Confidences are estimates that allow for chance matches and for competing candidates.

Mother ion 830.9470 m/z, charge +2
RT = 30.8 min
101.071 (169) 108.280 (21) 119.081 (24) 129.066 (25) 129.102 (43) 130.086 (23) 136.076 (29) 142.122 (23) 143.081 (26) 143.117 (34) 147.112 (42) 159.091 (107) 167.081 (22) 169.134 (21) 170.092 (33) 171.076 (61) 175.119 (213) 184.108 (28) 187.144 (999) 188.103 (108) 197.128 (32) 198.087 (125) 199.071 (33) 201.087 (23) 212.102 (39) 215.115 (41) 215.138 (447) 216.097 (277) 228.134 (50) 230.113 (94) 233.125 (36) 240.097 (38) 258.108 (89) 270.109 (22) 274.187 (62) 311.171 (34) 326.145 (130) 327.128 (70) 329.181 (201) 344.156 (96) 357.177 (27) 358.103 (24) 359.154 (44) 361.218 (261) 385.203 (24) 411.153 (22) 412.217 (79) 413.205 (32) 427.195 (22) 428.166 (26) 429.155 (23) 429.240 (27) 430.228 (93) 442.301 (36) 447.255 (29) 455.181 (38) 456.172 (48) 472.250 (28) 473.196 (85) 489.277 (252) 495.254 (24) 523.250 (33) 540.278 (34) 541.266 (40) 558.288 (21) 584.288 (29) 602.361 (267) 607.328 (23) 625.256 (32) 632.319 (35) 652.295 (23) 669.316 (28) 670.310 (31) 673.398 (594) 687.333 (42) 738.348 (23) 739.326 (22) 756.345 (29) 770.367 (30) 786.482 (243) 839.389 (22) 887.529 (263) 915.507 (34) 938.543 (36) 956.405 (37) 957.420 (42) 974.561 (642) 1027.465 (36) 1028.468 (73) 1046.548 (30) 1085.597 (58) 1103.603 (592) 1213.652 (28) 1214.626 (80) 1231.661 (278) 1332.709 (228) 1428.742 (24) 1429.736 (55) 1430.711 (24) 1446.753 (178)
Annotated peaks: 101.071 -> Q immonium; 175.119 -> y1+; 187.144 -> a2+; 188.103 -> int NT-CO; 197.128 -> b2-H2O+; 198.087 -> int NT-H2O; 212.102 -> int TQ-H2O; 215.138 -> b2+; 216.097 -> int NT; 228.134 -> int IN; 230.113 -> int TQ; 240.097 -> int QE-H2O; 258.108 -> int QE; 274.187 -> y2+; 311.171 -> b3-H2O+; 326.145 -> int NTQ-H2O; 329.181 -> b3+; 344.156 -> int NTQ; 359.154 -> int TQE; 361.218 -> y3+; 412.217 -> b4-H2O+; 413.205 -> b4-NH3+; 430.228 -> b4+; 472.250 -> y4-NH3+; 473.196 -> int NTQE; 489.277 -> y4+; 540.278 -> b5-H2O+; 541.266 -> b5-NH3+; 558.288 -> b5+; 602.361 -> y5+; 607.328 -> y11-H2O++; 669.316 -> b6-H2O+; 673.398 -> y6+; 687.333 -> b6+; 756.345 -> b7-H2O+; 786.482 -> y7+; 887.529 -> y8+; 974.561 -> y9+; 1085.597 -> y10-H2O+; 1103.603 -> y10+; 1213.652 -> y11-H2O+; 1214.626 -> y11-NH3+; 1231.661 -> y11+; 1332.709 -> y12+; 1428.742 -> y13-H2O+; 1429.736 -> y13-NH3+; 1446.753 -> y13+
ID: TINTQESTIALQSVR, very strong
Mods: none | Formula: C69H121N21O26 | Mass error: +0.2 ppm | Bond coverage: 13 of 14 | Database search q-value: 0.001 | Source protein: Lsm14-like N-terminal domain-containing protein (PCOR1329_LOCUS79803, A0ABN9XU38) | Neutral mass: 1659.879 Da | Order not fixed by the main ion series: T1-I2

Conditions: Sample source (organism): Prorocentrum donghaiense. The sample: material: cells (field phytoplankton); setting: coastal sea, dinoflagellate bloom area; extract: tryptic peptides, high-pH reversed-phase fraction. Proteolytic enzyme: trypsin. Setup: Q Exactive HF, HCD.